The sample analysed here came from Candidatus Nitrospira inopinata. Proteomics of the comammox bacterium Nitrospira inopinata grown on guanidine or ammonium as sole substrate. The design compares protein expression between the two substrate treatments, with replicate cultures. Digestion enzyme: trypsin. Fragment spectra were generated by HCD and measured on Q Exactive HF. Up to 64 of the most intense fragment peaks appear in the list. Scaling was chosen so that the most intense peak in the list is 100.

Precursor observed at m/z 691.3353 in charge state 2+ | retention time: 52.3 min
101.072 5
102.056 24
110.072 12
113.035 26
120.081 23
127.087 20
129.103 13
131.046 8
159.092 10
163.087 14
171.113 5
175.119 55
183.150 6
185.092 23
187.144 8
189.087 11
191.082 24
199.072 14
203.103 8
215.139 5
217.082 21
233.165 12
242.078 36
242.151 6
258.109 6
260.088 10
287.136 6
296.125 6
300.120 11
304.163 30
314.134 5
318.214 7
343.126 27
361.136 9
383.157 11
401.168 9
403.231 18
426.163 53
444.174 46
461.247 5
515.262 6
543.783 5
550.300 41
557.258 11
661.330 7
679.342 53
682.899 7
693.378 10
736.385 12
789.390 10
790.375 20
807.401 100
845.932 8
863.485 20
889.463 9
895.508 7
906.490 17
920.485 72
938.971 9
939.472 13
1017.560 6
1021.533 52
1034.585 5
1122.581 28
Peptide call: [Carbamyl]-SETTLQEFVER
Confidence: 90%
Modifications: carbamylation on the N-terminus; Calculated monoisotopic mass: 1380.6521 Da; Error: +2.8 ppm; Intensity explained: 64%; Backbone bonds with an ion: 10 of 10; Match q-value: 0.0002; Organism: Candidatus Nitrospira; Order not fixed by the main ion series: none
Peaks accounted for:
101.072 5 Q immonium
102.056 24 E immonium
110.072 12 unknown
113.035 26 unknown
120.081 23 F immonium
127.087 20 unknown
129.103 13 unknown
131.046 8 b1
159.092 10 unknown
163.087 14 unknown
171.113 5 unknown
175.119 55 y1
183.150 6 unknown
185.092 23 internal TT-H2O
187.144 8 internal TL-CO
189.087 11 unknown
191.082 24 unknown
199.072 14 unknown
203.103 8 internal TT
215.139 5 internal TL
217.082 21 unknown
233.165 12 unknown
242.078 36 b2-H2O
242.151 6 internal LQ
258.109 6 internal QE
260.088 10 b2
287.136 6 y2-NH3
296.125 6 unknown
300.120 11 unknown
304.163 30 y2
314.134 5 unknown
318.214 7 unknown
343.126 27 b3-H2O
361.136 9 b3
383.157 11 unknown
401.168 9 unknown
403.231 18 y3
426.163 53 unknown
444.174 46 b4-H2O
461.247 5 unknown
515.262 6 unknown
543.783 5 unknown
550.300 41 y4
557.258 11 b5-H2O
661.330 7 y5-H2O
679.342 53 y5
682.899 7 unknown
693.378 10 unknown
736.385 12 unknown
789.390 10 y6-H2O
790.375 20 y6-NH3
807.401 100 y6
845.932 8 unknown
863.485 20 unknown
889.463 9 unknown
895.508 7 unknown
906.490 17 unknown
920.485 72 y7
938.971 9 unknown
939.472 13 unknown
1017.560 6 unknown
1021.533 52 y8
1034.585 5 unknown
1122.581 28 y9